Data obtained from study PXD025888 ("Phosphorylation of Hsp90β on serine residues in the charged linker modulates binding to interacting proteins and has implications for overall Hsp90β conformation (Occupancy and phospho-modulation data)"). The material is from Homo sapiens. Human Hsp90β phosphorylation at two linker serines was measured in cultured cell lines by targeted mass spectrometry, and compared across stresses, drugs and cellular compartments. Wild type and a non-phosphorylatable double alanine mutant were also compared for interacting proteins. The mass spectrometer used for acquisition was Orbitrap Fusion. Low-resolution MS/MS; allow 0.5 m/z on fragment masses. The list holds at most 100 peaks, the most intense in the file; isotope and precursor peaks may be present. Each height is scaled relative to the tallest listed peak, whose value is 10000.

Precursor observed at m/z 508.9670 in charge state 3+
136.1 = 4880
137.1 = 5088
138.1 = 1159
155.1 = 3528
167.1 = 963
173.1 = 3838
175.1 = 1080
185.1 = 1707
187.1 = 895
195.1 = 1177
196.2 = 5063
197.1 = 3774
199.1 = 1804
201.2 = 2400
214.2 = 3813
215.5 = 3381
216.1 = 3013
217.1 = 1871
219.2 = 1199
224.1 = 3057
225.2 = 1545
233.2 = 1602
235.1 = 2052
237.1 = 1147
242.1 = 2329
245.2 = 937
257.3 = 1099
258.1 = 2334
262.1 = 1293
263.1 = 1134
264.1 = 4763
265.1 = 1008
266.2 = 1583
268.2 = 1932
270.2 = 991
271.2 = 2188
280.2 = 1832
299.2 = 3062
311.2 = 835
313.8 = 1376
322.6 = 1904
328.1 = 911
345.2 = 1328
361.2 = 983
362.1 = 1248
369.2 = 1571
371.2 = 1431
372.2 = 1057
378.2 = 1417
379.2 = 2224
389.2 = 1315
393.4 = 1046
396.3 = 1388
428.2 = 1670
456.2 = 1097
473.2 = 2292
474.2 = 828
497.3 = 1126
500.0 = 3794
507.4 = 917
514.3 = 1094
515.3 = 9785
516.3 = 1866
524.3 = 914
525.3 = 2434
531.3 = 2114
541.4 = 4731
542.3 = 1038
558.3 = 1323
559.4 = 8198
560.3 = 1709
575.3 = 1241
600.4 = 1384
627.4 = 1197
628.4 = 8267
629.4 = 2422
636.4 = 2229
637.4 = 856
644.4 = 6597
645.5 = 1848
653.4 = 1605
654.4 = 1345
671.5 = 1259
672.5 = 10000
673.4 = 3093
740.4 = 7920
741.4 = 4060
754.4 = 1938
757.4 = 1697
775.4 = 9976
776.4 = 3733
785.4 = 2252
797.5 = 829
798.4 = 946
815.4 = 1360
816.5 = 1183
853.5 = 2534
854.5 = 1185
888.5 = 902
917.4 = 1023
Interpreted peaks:
y1 +K[Label:13C(6)15N(2)]	155.1
y2 +I	268.2
y3 +Q	396.3
y4 +E	525.3
y5 +Q	653.4
y6 +S	740.4
y7 +L	853.5
b2 +PR[Label:13C(6)15N(4)]	264.1
b3 +P	361.2
b5 +PT	559.4
b5++	280.2
b6 +L	672.5
b7 +L	785.4
b7++	393.4
y1-H2O	137.1
y3-NH3	379.2
y5-NH3	636.4
b5 13C	560.3
y5-NH3 13C	637.4
b6 13C	673.4
y6 13C	741.4
y7 13C	854.5
Suggested sequence: PR[Label:13C(6)15N(4)]PPTLLSQEQIK[Label:13C(6)15N(2)]
Estimated probability: 99%
Mods: a heavy SILAC label on R2 and a heavy SILAC label on K13; Formula: C55[13C]12H115N13[15N]6O20; Calculated monoisotopic mass: 1523.8790 Da; Error: +0.1 ppm; Explained intensity: 30%; Cleavages seen: 10 of 12; Protein: Eukaryotic translation initiation factor 3 subunit B (EIF3B, P55884); Protein positions: 706-718; Taxon: Homo sapiens; Order taken from the database: P1-R2, P4-T5